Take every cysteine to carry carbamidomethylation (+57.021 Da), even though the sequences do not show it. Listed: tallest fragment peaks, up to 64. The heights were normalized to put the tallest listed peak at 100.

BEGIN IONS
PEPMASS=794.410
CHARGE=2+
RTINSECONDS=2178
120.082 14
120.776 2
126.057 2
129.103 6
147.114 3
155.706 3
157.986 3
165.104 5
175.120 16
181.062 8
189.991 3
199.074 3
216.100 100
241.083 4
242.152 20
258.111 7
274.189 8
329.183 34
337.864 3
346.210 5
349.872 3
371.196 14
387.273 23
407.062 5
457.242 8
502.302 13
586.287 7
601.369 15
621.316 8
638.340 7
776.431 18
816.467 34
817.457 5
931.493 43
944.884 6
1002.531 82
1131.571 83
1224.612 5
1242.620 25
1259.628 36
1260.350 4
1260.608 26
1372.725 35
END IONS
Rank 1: SQLQEADSQVDLVR, probability 0.99
Elemental formula: C65H110N20O26 | Calculated monoisotopic mass: 1586.7900 Da | Share of listed intensity explained: 82% | Taxon: Homo sapiens | Observed mass: 1586.805 Da
Fragment ions: b2 = 216.100, y10 = 1131.571, y9 = 1002.531, y8 = 931.493, y11 = 1259.628, y12 = 1372.725, y7 = 816.467, b3 = 329.183, y11-NH3 = 1242.620, y3 = 387.273, QL internal = 242.152, y1 = 175.120, y5 = 601.369, LQE internal = 371.196, y4 = 502.302, b4 = 457.242, y11-H2O++ = 621.316, y2 = 274.189, QE internal = 258.111, b5 = 586.287, b2-NH3 = 199.074

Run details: This one is from Homo sapiens. Fragmented by HCD.